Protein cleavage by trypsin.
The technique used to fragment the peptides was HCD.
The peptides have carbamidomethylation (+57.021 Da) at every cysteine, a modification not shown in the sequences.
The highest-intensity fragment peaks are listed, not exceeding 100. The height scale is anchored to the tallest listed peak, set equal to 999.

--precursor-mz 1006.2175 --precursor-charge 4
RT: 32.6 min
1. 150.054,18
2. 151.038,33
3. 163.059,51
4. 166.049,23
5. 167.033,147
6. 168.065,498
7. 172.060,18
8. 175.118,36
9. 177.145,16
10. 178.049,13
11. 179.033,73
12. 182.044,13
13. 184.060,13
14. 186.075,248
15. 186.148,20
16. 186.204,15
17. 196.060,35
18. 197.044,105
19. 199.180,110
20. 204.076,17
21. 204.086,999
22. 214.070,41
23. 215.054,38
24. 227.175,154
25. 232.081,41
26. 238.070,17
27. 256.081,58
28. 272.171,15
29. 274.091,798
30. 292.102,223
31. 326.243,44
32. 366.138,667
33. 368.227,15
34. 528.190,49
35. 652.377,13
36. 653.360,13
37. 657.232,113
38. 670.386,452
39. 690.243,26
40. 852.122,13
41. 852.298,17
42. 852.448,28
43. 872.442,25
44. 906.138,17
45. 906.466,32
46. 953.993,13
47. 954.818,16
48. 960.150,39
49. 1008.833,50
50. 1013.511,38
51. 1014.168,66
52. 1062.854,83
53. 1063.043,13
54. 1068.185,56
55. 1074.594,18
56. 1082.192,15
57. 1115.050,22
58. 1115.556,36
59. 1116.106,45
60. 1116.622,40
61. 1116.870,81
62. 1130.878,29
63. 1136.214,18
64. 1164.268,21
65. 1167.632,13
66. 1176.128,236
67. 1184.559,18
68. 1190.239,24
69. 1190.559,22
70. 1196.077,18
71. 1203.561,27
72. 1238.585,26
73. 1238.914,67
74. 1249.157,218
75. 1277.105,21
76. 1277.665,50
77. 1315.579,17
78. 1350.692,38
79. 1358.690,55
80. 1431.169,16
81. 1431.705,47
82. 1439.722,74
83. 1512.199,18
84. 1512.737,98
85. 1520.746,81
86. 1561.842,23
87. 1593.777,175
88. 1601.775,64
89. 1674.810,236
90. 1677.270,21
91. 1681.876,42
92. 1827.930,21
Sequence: IIVPLNNRENISDPTSPLR, glycosylated (about 1874 Da of glycan, composition uncertain)
Confidence in the match: probable, 90%
Identified fragments:
175.118: y1 +R
670.386: y6
872.442: y8 +SD
227.175: b2 +II
326.243: b3 +V
368.227: y3-NH3
652.377: y6-H2O
653.360: y6-NH3
199.180: a2
168.065: ox HexNAc-2H2O
186.075: ox HexNAc-H2O
204.086: ox HexNAc
366.138: ox HexHexNAc
528.190: ox Hex2HexNAc
852.122: Y2³⁺
906.138: Y3³⁺
960.150: Y4³⁺
1014.168: Y5³⁺
1074.594: Y0²⁺
1176.128: Y1²⁺
1249.157: Y1+Fuc²⁺
1277.665: Y2²⁺
1350.692: Y2+Fuc²⁺
1358.690: Y3²⁺
1439.722: Y4²⁺
1520.746: Y5²⁺
906.466: Y3³⁺+i